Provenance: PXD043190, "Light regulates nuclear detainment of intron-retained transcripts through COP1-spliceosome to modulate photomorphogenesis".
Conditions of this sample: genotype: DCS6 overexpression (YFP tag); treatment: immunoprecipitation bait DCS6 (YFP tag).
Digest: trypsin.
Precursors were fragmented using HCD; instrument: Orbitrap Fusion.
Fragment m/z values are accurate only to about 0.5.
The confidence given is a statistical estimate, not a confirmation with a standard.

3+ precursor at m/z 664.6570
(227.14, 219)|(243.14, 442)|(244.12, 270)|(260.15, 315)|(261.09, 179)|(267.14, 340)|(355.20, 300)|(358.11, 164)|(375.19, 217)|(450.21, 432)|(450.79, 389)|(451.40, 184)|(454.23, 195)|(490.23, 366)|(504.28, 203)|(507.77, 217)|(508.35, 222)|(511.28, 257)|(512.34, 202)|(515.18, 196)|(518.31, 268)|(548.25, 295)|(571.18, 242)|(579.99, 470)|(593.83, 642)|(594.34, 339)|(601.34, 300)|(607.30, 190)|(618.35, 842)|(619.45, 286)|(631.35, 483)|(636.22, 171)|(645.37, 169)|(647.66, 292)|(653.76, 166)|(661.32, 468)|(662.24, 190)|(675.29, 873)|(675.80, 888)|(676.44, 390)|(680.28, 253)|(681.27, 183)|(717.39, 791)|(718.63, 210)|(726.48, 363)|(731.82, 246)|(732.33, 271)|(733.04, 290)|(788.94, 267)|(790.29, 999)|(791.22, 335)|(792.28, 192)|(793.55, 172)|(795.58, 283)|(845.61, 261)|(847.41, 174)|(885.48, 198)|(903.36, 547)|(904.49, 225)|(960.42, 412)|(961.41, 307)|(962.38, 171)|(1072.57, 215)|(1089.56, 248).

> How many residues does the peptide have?
Residue count: 17.

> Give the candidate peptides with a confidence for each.
KGM(ox)SQLELEDQVQDDLK
Match probability: 0.99
Could also be: none found

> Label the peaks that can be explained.
260.15: y2
375.19: y3
490.23: y4
507.77: b9-H2O^2
548.25: b5
618.35: y5
619.45: y5 isotope
661.32: b6
662.24: b6 isotope
717.39: y6
790.29: b7
791.22: b7 isotope
885.48: b8-H2O
903.36: b8
904.49: b8 isotope
960.42: y8
961.41: y8 isotope
1089.56: y9

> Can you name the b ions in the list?
b5, b6, b7 and b8.